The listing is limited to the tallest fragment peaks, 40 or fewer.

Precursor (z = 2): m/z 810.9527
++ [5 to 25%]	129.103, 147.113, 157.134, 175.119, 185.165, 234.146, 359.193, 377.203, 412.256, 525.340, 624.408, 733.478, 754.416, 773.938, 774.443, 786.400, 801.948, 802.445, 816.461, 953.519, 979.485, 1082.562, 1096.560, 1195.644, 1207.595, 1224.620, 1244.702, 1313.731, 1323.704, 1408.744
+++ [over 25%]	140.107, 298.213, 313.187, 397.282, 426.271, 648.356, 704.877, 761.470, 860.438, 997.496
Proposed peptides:
1) LK[Propionyl]QIEHTLNEK[Propionyl]R (0.90)
PTMs: propionylation on K2 and propionylation on K11
Molecular formula: C71H121N21O22
Calculated monoisotopic mass: 1619.8995 Da
Mass error: -5.3 ppm
Matched intensity: 21%
Cleavages seen: 7 of 11
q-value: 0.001
Observed mass: 1619.891 Da
Labelled peaks: y_1 at 175.12; b_2 at 298.21; b_3 at 426.27; y_11^2 at 754.42; prec-H2O^2 at 801.95; prec-NH3^2 at 802.45; y_6 at 816.46; y_7 at 953.52; y_8 at 1082.56; y_9 at 1195.64; y_10 at 1323.70

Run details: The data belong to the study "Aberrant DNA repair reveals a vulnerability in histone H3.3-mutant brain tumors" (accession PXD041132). The origin of the sample is Homo sapiens. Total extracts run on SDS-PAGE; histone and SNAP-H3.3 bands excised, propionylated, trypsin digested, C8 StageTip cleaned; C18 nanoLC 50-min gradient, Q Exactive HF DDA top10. Experimental condition: strain: U2OS; material: cells (histone gel bands from total extract). The proteins had been digested by trypsin. Run on Q Exactive HF, fragmented with HCD.